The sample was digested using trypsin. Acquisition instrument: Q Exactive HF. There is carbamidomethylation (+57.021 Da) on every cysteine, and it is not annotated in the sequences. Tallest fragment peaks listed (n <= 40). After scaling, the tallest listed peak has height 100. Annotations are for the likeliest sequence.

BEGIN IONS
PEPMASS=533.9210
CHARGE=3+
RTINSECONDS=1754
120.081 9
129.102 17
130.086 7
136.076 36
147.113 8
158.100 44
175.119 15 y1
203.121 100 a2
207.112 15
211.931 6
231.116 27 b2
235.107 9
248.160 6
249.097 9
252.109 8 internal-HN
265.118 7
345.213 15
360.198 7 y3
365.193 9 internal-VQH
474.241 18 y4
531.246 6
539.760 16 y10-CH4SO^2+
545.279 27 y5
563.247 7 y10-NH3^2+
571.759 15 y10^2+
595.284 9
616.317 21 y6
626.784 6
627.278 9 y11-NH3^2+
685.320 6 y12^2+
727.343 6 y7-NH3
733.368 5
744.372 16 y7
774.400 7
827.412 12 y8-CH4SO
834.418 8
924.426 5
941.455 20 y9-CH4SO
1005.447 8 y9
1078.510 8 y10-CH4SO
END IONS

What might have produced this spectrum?
MVVQHNM[Oxidation]QAANANR, very strong, 99%

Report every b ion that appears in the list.
b2.

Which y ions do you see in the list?
y1, y3, y4, y5, y6, y7, y9, y10 and y12.

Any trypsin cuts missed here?
None present.

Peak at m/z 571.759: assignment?
What appears at m/z 571.759 is y10^2+, namely the last 10 residues (HNMQAANANR), charge 2+.